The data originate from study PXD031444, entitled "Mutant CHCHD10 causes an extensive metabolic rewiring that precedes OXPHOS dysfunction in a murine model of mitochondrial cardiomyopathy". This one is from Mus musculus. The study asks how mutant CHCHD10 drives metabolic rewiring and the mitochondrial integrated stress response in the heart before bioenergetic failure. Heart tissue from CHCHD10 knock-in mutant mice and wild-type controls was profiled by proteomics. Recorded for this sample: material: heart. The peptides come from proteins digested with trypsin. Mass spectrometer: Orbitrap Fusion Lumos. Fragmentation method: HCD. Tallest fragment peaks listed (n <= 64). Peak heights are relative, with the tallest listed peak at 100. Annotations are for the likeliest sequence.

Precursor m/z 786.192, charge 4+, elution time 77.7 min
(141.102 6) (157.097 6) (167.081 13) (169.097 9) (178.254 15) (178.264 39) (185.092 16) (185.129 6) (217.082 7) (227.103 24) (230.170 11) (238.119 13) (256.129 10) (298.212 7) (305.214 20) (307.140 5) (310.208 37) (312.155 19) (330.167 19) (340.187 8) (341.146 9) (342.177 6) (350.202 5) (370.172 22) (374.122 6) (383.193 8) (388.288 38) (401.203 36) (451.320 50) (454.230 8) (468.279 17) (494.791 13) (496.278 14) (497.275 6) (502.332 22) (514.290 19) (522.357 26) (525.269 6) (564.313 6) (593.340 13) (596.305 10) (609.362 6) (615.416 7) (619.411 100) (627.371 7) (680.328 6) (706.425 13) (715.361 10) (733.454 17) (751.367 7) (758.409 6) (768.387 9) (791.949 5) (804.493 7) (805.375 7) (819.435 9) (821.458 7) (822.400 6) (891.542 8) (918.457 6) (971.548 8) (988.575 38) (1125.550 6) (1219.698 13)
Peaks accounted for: {"141.102": "PA-CO internal", "157.097": "PS-CO internal", "167.081": "PS-H2O internal", "169.097": "PA internal", "185.092": "PS internal", "185.129": "IA internal", "217.082": "b(2)", "227.103": "PE internal", "238.119": "PSA-H2O internal", "256.129": "PSA internal", "298.212": "IAL internal", "305.214": "cleaved tag", "310.208": "y(3)++", "312.155": "b(3)-H2O", "330.167": "b(3)", "340.187": "PEL internal", "370.172": "PSAN internal", "383.193": "b(4)-H2O", "401.203": "b(4)", "451.320": "y(1)", "454.230": "PELN internal", "494.791": "y(7)++", "496.278": "b(5)-H2O", "514.290": "b(5)", "522.357": "y(2)", "525.269": "PELNA internal", "593.340": "C(+57.02)K(+304.21) internal", "596.305": "PELNAA internal", "609.362": "b(6)-H2O", "619.411": "y(3)", "627.371": "b(6)", "680.328": "PEPELN internal", "706.425": "LC(+57.02)K(+304.21) internal", "733.454": "y(4)", "791.949": "y(13)-NH3++", "804.493": "y(5)", "819.435": "C(+57.02)K(+304.21)PE internal", "971.548": "y(7)-NH3", "988.575": "y(7)", "1219.698": "b(8)"}
First choice: DTIALLC(+57.02)K(+304.21)PEPELNAAIPSANPAK(+304.21)
P(correct): 99%
Modified residues: carbamidomethylation on C7, a TMTpro tag on K8 and a TMTpro tag on K24; Formula: C127[13C]14H235N31[15N]4O42S; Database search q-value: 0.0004; Protein match: Programmed cell death 6-interacting protein (Pdcd6ip, Q9WU78); Location: 518-541; Residues whose order the peaks leave open: D1-T2, C7-K8, P9-I17, P18-S19